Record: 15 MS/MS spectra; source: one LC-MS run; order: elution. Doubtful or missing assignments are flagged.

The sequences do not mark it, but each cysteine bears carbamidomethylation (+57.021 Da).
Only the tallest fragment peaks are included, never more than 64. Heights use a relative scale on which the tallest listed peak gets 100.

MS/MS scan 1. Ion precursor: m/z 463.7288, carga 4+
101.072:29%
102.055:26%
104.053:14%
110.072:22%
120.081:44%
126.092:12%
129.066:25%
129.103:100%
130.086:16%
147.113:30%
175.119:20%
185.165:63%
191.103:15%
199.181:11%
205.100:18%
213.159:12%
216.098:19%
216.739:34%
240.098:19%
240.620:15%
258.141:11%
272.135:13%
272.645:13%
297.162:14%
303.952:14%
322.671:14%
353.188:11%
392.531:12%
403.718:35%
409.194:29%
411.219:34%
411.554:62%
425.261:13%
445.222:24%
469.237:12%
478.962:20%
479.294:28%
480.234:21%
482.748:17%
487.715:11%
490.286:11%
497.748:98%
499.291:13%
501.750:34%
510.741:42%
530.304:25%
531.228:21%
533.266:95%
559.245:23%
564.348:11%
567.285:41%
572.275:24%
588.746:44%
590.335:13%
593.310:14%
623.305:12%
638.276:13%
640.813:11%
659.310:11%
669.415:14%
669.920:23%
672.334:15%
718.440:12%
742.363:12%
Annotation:
147.11	y(1) +K
272.14	y(6)^3+
487.72	y(7)^2+ +C
531.23	y(8)^2+ +S
588.75	y(9)^2+ +D
638.28	y(10)^2+ +V
129.10	y(1)-H2O
130.09	y(1)-NH3
258.14	y(2)-H2O
101.07	imm. Q
102.06	imm. E
110.07	imm. H
Proposed peptide: [Gln->pyro-Glu]-QVPRLVDSCCQHLEK
Confidence: good, 90%
Alternative assignments: nothing close
Modified residues: cyclisation to pyroglutamate on the N-terminus | Monoisotopic mass: 1850.8767 Da | Intensity explained: 21% | Cleavages seen: 6 of 14 | From protein: Rho GTPase-activating protein 6 (Arhgap6, O54834) | Protein positions: 411-425 | Stretches of unproven order: Q1-L5, C10-E14

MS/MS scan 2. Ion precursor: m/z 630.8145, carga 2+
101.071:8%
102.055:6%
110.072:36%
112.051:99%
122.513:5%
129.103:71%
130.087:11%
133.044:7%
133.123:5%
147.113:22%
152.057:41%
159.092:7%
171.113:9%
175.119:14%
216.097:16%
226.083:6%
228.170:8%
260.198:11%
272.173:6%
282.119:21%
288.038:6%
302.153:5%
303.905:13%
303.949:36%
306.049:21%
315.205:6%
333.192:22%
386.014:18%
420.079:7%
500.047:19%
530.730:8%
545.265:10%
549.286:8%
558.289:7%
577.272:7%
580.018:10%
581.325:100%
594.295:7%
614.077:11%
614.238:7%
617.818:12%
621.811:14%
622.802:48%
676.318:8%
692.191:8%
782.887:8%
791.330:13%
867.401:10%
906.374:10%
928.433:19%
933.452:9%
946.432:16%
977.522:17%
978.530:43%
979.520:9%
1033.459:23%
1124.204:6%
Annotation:
147.11	y(1) +K
333.19	y(2) +W
577.27	y(4) +ED
946.43	y(8)
1033.46	y(9) +S
228.17	b(2) +KV
315.21	b(3) +S
928.43	b(9)
129.10	y(1)-H2O
130.09	y(1)-NH3
621.81	prec-H2O^2+
101.07	imm. Q
102.06	imm. E
159.09	imm. W
Proposed peptide: KVSPGSQEDWK
Confidence: firm, 99%
Alternative assignments: nothing close
Modified residues: none | Monoisotopic mass: 1259.6146 Da | Intensity explained: 24% | Cleavages seen: 5 of 10 | From protein: Synaptopodin-2 (Synpo2, E9Q1U2) | Protein positions: 1161-1171 | Stretches of unproven order: K1-V2, P4-Q7, E8-D9

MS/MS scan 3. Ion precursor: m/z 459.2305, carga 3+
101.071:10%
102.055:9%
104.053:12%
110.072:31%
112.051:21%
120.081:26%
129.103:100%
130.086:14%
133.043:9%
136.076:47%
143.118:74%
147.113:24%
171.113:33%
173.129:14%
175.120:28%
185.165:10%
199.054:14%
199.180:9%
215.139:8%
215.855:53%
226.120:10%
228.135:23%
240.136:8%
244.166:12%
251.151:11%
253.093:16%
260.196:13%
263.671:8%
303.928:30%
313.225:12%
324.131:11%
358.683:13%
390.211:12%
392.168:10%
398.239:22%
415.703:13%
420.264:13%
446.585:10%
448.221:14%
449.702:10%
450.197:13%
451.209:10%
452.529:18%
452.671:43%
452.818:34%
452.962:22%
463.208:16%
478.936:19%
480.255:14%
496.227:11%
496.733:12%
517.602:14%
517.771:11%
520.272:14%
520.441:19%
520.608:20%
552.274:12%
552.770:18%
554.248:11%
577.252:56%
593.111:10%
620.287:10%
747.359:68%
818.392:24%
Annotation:
147.11	y(1) +K
620.29	y(5)
251.15	b(2) +LH
480.26	b(4) +QT
129.10	y(1)-H2O
130.09	y(1)-NH3
101.07	imm. Q
110.07	imm. H
133.04	imm. C(cam)
136.08	imm. Y
Proposed peptide: LHQTIYNQACK
Confidence: good, 90%
Alternative assignments: nothing close
Modified residues: only the fixed ones | Monoisotopic mass: 1374.6714 Da | Intensity explained: 20% | Cleavages seen: 4 of 10 | From protein: Integrator complex subunit 4 (Ints4, Q8CIM8) | Protein positions: 230-240 | Stretches of unproven order: L1-H2, Q3-T4, I5-Y6, N7-C10

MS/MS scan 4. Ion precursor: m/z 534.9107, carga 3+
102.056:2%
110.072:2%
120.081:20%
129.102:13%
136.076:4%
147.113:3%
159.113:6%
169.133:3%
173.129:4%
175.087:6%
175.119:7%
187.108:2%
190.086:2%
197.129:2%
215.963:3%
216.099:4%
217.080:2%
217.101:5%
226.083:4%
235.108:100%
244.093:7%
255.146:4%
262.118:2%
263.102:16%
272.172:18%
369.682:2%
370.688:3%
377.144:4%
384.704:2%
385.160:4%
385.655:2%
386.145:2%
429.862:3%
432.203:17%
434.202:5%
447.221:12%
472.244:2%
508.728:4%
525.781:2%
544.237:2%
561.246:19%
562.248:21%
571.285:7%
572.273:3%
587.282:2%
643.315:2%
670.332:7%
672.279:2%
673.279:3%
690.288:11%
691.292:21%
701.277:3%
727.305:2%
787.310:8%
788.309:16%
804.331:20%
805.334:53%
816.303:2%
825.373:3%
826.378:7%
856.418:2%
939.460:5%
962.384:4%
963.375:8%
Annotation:
175.12	y(1) +R
369.68	y(5)^2+
508.73	y(7)^2+ +YD
429.86	y(9)^3+ +RD
587.28	b(5)
173.13	a(2)
102.06	imm. E
136.08	imm. Y
Proposed peptide: SIDRDYDRDYER
Confidence: good, 90%
Alternative assignments: nothing close
Modified residues: none | Monoisotopic mass: 1601.7070 Da | Intensity explained: 5% | Cleavages seen: 4 of 11 | From protein: Tight junction protein 2 (Tjp2, Q9Z0U1) | Protein positions: 213-224 | Stretches of unproven order: S1-D3, R4-D5, Y6-D7, R8-E11
Looks chimeric with: DFNEECPR (2+), giving b(2) 263.10, y(2) 272.17, y(3) 432.20, y(4) 561.25, y(5) 690.29, y(6) 804.33

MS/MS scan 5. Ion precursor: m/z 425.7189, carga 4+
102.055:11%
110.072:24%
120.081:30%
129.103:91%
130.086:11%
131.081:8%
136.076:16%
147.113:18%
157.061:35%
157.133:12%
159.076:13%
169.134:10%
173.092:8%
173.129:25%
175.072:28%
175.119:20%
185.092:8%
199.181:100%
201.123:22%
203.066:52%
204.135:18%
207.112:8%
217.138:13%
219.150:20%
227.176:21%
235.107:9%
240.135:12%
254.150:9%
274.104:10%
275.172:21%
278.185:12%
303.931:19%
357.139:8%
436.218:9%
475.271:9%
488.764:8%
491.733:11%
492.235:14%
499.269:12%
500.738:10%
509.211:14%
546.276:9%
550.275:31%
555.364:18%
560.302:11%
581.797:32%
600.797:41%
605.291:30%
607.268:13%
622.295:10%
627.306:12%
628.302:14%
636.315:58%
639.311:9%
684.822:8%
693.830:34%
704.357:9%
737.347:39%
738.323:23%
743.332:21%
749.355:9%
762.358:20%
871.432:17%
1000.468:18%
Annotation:
147.11	y(1) +K
204.14	y(2) +G
275.17	y(3) +A
499.27	y(5) +SH
628.30	y(6) +E
743.33	y(7) +D
871.43	y(8) +K
436.22	y(8)^2+
1000.47	y(9) +E
500.74	y(9)^2+
550.28	y(10)^2+ +V
600.80	y(11)^2+ +T
636.32	y(12)^2+ +A
693.83	y(13)^2+ +D
737.35	y(14)^2+ +S
227.18	b(2) +LL
129.10	y(1)-H2O
130.09	y(1)-NH3
491.73	y(9)-H2O^2+
627.31	y(12)-H2O^2+
684.82	y(13)-H2O^2+
199.18	a(2)
173.09	int. AT
173.13	int. LS-CO
175.07	int. SD-CO
201.12	int. LS
203.07	int. SD
274.10	int. SDA
102.06	imm. E
110.07	imm. H
Proposed peptide: LLSDATVEKDESHAGK
Confidence: firm, 99%
Alternative assignments: nothing close
Modified residues: none | Monoisotopic mass: 1698.8424 Da | Intensity explained: 61% | Cleavages seen: 13 of 15 | From protein: Protein FAM50A (Fam50a, Q9WV03) | Protein positions: 290-305 | Stretches of unproven order: S12-H13

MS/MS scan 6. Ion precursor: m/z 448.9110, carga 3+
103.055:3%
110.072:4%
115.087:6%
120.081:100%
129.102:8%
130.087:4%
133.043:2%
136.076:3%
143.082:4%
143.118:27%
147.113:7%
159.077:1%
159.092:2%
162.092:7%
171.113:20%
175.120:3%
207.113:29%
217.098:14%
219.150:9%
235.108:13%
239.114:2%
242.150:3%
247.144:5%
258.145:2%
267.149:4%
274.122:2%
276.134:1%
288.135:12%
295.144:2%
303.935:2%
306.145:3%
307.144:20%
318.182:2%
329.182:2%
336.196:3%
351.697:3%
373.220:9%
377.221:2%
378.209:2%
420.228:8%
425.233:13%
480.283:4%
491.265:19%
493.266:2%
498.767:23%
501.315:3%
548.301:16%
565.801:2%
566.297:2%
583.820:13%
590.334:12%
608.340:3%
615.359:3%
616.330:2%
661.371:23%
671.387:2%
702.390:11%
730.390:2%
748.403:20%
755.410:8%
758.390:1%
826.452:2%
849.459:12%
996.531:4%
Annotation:
147.11	y(1) +K
565.80	y(9)^2+
616.33	y(10)^2+ +T
129.10	y(1)-H2O
130.09	y(1)-NH3
110.07	imm. H
120.08	imm. F
Proposed peptide: LTHKEVDDLFK
Confidence: good, 90%
Alternative assignments: nothing close
Modified residues: none | Monoisotopic mass: 1343.7085 Da | Intensity explained: 23% | Cleavages seen: 3 of 10 | From protein: Calmodulin-like protein 4 (Calml4, Q91WQ9) | Protein positions: 117-127 | Stretches of unproven order: H3-F10
Looks chimeric with: FSAVALCK (2+), giving b(2) 235.11, b(3) 306.15, y(2) 307.14, y(3) 420.23, y(4) 491.27, y(5) 590.33, y(6) 661.37, y(7) 748.40

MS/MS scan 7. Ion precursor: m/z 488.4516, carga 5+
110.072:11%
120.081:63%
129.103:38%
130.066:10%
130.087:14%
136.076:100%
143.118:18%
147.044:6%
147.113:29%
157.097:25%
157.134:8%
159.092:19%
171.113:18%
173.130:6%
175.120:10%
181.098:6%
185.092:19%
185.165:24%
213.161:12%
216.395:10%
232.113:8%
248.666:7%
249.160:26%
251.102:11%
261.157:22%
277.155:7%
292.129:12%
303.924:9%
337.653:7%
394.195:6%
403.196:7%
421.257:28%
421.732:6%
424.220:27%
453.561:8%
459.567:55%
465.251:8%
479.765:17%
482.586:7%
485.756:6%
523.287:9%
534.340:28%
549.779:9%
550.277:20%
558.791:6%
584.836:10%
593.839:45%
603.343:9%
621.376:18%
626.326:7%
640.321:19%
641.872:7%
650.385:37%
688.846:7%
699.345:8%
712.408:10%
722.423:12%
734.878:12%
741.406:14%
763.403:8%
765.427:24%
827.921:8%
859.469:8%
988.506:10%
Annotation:
147.11	y(1) +K
261.16	y(2) +N
424.22	y(3) +Y
523.29	y(4) +V
171.11	b(2) +VA
734.88	b(13)^2+
827.92	b(14)^2+ +W
129.10	y(1)-H2O
130.09	y(1)-NH3
722.42	b(7)-H2O
143.12	a(2)
110.07	imm. H
120.08	imm. F
136.08	imm. Y
159.09	imm. W
Proposed peptide: VALQAEKLDHHPEWFNVYNK
Confidence: good, 90%
Alternative assignments: nothing close
Modified residues: none | Monoisotopic mass: 2437.2179 Da | Intensity explained: 37% | Cleavages seen: 7 of 19 | From protein: Pterin-4-alpha-carbinolamine dehydratase (Pcbd1, P61458) | Protein positions: 53-72 | Stretches of unproven order: V1-A2, L3-E13, F15-N16
Looks chimeric with: YLRPPNTSLFVR (3+), giving y(1) 175.12, b(2) 277.16, y(3) 421.26, y(4) 534.34, y(5) 621.38, b(6) 741.41

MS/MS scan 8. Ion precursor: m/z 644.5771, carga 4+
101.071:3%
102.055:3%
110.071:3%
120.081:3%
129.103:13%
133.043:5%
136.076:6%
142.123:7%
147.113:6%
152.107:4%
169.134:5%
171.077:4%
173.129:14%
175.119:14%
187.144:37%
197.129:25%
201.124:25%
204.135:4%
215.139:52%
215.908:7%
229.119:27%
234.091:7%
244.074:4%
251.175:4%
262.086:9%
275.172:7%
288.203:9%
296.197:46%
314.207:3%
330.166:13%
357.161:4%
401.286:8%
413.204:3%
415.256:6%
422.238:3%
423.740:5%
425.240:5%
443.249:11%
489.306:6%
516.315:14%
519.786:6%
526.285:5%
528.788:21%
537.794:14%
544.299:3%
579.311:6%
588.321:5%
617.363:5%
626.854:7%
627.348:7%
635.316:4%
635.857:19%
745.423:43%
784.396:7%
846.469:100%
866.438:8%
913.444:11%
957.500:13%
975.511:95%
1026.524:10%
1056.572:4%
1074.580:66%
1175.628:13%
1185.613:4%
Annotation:
147.11	y(1) +K
204.14	y(2) +G
275.17	y(3) +A
489.31	y(5) +TL
617.36	y(6) +Q
129.10	y(1)-H2O
101.07	imm. Q
102.06	imm. E
136.08	imm. Y
Proposed peptide: SRAEAETM[Oxidation]YQIKYEELQTLAGK
Confidence: tentative, 60%
Alternative assignments: another sequence or form (tentative, 40%)

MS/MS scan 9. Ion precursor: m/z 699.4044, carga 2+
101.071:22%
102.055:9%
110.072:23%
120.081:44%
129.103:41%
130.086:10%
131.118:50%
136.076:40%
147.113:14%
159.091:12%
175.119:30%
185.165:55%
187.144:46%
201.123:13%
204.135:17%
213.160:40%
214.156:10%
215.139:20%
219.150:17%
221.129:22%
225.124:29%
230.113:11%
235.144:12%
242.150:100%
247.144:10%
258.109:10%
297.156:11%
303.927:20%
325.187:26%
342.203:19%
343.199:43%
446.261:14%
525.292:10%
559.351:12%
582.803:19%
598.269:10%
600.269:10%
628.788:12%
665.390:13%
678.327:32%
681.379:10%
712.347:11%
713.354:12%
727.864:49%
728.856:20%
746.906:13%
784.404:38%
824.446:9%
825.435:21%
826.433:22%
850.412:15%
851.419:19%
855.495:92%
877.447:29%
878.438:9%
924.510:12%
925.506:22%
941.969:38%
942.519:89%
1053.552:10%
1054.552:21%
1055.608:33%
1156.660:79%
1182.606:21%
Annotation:
147.11	y(1) +K
204.14	y(2) +G
446.26	y(4) +LE
559.35	y(5) +L
855.50	y(8) +PAQ
942.52	y(9) +S
1055.61	y(10) +L
1156.66	y(11) +T
242.15	b(2) +LQ
343.20	b(3) +T
129.10	y(1)-H2O
130.09	y(1)-NH3
924.51	y(9)-H2O
925.51	y(9)-NH3
225.12	b(2)-NH3
325.19	b(3)-H2O
214.16	a(2)
297.16	int. PAQ
101.07	imm. Q
102.06	imm. E
Proposed peptide: LQTLSPAQLLEGK
Confidence: firm, 99%
Alternative assignments: nothing close
Modified residues: none | Monoisotopic mass: 1396.7926 Da | Intensity explained: 42% | Cleavages seen: 8 of 12 | From protein: V-set and immunoglobulin domain-containing protein 10 (Vsig10, D3YX43) | Protein positions: 292-304 | Stretches of unproven order: L1-Q2, P6-Q8, L10-E11

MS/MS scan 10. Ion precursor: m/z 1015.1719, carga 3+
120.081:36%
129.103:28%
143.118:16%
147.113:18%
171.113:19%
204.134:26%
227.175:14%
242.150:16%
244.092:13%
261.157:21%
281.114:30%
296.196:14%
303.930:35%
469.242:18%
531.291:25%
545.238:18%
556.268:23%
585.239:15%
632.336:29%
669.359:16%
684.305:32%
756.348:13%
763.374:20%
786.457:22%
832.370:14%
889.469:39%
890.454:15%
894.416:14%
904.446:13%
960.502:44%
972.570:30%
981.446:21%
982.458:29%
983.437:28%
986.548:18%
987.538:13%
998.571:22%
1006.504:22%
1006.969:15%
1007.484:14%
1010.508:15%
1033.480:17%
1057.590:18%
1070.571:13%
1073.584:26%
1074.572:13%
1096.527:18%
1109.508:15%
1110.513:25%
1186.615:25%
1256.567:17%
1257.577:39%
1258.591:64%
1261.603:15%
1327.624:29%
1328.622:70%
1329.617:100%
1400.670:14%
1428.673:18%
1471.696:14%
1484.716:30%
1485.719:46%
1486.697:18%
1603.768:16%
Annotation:
904.45	y(8)
1033.48	y(9) +E
1261.60	y(11) +DL
832.37	b(6)
1428.67	b(11)
585.24	b(9)-H2O^2+
Proposed peptide: VCEWKEPEELKQLLDLELQSQGESR
Confidence: tentative, 60%
Alternative assignments: LSRGSIDREDGSFQGPTGNQHIYQPVGK (speculative, 5%); another sequence or form (speculative, 35%)
Different peptides fit this precursor.
Looks chimeric with: GLENMGVAFQSMMTGGNVGK (2+), giving y(1) 147.11, b(2) 171.11, y(2) 204.13, y(6) 531.29, b(5) 545.24, y(7) 632.34, y(8) 763.37, y(9) 894.42, y(10) 981.45, y(11) 1109.51, y(12) 1256.57

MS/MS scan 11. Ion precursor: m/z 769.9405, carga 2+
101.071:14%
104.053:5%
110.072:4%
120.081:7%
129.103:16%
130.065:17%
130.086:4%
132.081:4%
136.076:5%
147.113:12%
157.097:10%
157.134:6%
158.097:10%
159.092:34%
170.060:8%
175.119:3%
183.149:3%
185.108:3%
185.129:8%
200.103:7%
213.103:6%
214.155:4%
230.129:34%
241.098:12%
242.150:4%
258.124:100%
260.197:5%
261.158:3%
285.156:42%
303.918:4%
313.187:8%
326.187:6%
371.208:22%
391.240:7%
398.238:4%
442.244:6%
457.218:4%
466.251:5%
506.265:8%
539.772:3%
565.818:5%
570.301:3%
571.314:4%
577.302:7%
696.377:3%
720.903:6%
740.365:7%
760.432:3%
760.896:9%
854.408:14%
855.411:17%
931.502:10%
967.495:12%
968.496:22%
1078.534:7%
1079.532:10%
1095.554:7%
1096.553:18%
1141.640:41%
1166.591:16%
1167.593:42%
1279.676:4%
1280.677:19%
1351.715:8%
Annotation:
175.12	y(1) +R
931.50	y(8)
466.25	y(8)^2+
1141.64	y(10) +PL
157.10	b(2) +GV
285.16	b(3) +Q
398.24	b(4) +I
129.10	a(2)
101.07	imm. Q
120.08	imm. F
Proposed peptide: GVQIPLPEGINFVR
Confidence: good, 90%
Alternative assignments: nothing close
Modified residues: none | Monoisotopic mass: 1537.8617 Da | Intensity explained: 20% | Cleavages seen: 5 of 13 | From protein: Phospholipid transfer protein (Pltp, P55065) | Protein positions: 433-446 | Stretches of unproven order: G1-V2, P5-L6, P7-V13
Looks chimeric with: WAIAQLNYADMLK (2+), giving y(1) 147.11, b(2) 258.12, y(2) 260.20, b(3) 371.21, y(3) 391.24, b(4) 442.24, y(4) 506.27, b(5) 570.30, y(5) 577.30, y(6) 740.37, y(7) 854.41, y(8) 967.50, y(9) 1095.55, y(10) 1166.59, y(11) 1279.68

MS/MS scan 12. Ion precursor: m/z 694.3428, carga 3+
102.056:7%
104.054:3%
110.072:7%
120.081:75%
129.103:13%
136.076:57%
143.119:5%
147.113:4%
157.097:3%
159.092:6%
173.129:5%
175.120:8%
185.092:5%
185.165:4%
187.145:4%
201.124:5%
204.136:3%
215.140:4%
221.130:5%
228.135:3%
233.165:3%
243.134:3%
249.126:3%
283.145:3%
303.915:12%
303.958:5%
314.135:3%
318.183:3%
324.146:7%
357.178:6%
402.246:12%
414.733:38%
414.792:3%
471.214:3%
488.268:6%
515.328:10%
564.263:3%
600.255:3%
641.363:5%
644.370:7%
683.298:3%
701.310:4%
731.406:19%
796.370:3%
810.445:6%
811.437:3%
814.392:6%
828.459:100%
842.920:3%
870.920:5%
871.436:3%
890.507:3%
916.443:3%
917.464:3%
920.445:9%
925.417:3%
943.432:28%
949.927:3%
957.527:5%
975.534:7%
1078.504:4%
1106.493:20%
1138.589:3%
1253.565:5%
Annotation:
175.12	y(1) +R
402.25	y(4) +GGL
515.33	y(5) +L
644.37	y(6) +E
731.41	y(7) +S
828.46	y(8) +P
414.73	y(8)^2+
975.53	y(9) +F
488.27	y(9)^2+
1138.59	y(10) +Y
324.15	b(2) +WH
471.21	b(3) +F
600.26	b(4) +E
701.31	b(5) +T
814.39	b(6) +L
943.43	b(7) +E
1106.49	b(8) +Y
1253.57	b(9) +F
810.45	y(8)-H2O
811.44	y(8)-NH3
957.53	y(9)-H2O
870.92	y(15)-NH3^2+
683.30	b(5)-H2O
796.37	b(6)-H2O
925.42	b(7)-H2O
1078.50	a(8)
157.10	int. PS-CO
185.09	int. PS
187.15	int. TL-CO
215.14	int. TL
228.14	int. LGG
243.13	int. LE
314.14	int. PSE
357.18	int. ELGG
102.06	imm. E
110.07	imm. H
120.08	imm. F
136.08	imm. Y
159.09	imm. W
Proposed peptide: WHFETLEYFPSELGGLR
Confidence: firm, 99%
Alternative assignments: nothing close
Modified residues: none | Monoisotopic mass: 2080.0054 Da | Intensity explained: 82% | Cleavages seen: 13 of 16 | From protein: Peptide chain release factor 1-like, mitochondrial (Mtrf1l, Q8BJU9) | Protein positions: 155-171 | Stretches of unproven order: W1-H2, G14-L16

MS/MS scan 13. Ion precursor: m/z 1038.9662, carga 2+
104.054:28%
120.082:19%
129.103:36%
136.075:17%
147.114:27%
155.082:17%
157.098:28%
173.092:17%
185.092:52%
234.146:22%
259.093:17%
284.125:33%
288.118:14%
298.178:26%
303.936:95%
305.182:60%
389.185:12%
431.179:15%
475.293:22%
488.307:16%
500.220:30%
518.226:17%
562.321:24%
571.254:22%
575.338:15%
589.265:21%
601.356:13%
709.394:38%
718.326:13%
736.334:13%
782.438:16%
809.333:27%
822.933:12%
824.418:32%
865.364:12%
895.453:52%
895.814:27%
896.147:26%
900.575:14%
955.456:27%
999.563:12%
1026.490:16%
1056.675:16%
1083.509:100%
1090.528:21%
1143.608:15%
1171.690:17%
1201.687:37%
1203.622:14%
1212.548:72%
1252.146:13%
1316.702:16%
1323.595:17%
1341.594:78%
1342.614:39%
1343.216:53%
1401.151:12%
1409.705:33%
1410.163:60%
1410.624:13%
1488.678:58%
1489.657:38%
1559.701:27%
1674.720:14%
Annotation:
147.11	y(1) +K
234.15	y(2) +S
305.18	y(3) +A
475.29	y(5) +GI
562.32	y(6) +S
709.39	y(7) +F
824.42	y(8) +D
895.45	y(9) +A
1026.49	y(10) +M
1083.51	y(11) +G
1212.55	y(12) +E
1341.59	y(13) +E
1488.68	y(14) +F
1559.70	y(15) +A
1674.72	y(16) +D
518.23	b(5)
589.27	b(6) +A
736.33	b(7) +F
865.36	b(8) +E
129.10	y(1)-H2O
1323.60	y(13)-H2O
500.22	b(5)-H2O
571.25	b(6)-H2O
718.33	b(7)-H2O
259.09	int. EE
288.12	int. TDA
104.05	imm. M
120.08	imm. F
Proposed peptide: LGMTDAFEEGMADFSGIASK
Confidence: firm, 99%
Alternative assignments: nothing close
Modified residues: none | Monoisotopic mass: 2075.9180 Da | Intensity explained: 50% | Cleavages seen: 15 of 19 | From protein: NK13 (Serpinb6b, O08804) | Protein positions: 291-310 | Stretches of unproven order: L1-T4, G16-I17

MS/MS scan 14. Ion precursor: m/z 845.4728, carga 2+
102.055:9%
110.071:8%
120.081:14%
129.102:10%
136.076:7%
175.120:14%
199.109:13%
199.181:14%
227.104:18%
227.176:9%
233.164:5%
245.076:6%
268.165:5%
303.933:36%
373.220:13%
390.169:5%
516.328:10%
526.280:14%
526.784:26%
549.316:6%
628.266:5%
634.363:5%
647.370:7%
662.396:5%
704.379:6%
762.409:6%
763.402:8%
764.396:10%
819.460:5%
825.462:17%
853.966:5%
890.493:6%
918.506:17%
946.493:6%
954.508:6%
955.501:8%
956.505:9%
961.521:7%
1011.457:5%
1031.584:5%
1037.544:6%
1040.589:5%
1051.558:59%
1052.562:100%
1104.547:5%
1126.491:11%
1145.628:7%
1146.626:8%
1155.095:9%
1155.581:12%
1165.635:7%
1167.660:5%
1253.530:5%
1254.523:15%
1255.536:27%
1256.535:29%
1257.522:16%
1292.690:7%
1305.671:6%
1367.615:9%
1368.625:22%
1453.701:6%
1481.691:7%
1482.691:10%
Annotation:
175.12	y(1) +R
373.22	y(3) +PT
704.38	y(6) +SML
918.51	y(8) +TL
1031.58	y(9) +L
1145.63	y(10) +N
1292.69	y(11) +F
120.08	imm. F
1146.63	y(10) isotope
Proposed peptide: LGVGAFNLTLSMLPTR
Confidence: good, 90%
Alternative assignments: nothing close
Modified residues: none | Monoisotopic mass: 1688.9284 Da | Intensity explained: 12% | Cleavages seen: 7 of 15 | From protein: Tetratricopeptide repeat protein 39A (Ttc39a, A2ACP1) | Protein positions: 190-205 | Stretches of unproven order: L1-A5, T9-L10, S11-L13, P14-T15
Looks chimeric with: RVFIMDSCDELIPEYLNFIR (3+), giving b(4) 516.33, y(4) 549.32, b(5) 647.37, y(5) 662.40, y(6) 825.46, y(7) 954.51, y(8) 1051.56, b(10) 1253.53

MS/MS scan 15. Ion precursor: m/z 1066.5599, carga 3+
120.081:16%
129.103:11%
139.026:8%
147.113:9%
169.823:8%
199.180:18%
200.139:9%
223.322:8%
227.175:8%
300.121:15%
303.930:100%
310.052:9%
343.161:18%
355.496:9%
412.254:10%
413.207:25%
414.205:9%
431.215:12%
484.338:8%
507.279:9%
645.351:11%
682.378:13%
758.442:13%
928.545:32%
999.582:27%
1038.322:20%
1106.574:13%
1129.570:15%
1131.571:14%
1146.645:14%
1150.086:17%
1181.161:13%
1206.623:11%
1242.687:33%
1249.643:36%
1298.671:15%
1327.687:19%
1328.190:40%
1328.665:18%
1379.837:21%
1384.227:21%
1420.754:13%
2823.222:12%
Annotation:
147.11	y(1) +K
645.35	y(6)
758.44	y(7) +L
928.55	y(9) +GL
999.58	y(10) +A
1146.65	y(11) +F
1249.64	y(23)^2+
1327.69	y(25)^2+ +GV
1384.23	y(26)^2+ +I
431.22	b(4)
129.10	y(1)-H2O
300.12	b(3)-H2O
413.21	b(4)-H2O
682.38	b(7)-H2O
412.25	int. GLLQ
120.08	imm. F
1328.19	y(25)^2+ isotope
Proposed peptide: ETSIIGVSLSSSTKEEFQQFAGLLQAGIEK
Confidence: good, 90%
Alternative assignments: nothing close
Modified residues: none | Monoisotopic mass: 3196.6503 Da | Intensity explained: 43% | Cleavages seen: 9 of 29 | From protein: Quinone oxidoreductase (Cryz, P47199) | Protein positions: 265-294 | Stretches of unproven order: E1-I4, G6-V7, S8-Q19, G22-L23, Q25-E29

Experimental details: Species of origin: Mus musculus. Proximal and distal colonic epithelium of healthy wild-type mice were compared using a combined metabolomics, lipidomics and proteomics workflow. Each colon region was sampled from four mice in three biopsies each. The proteomics data are label-free. Protease: trypsin. The fragmentation method was HCD, and the measurements were made on Q Exactive HF-X.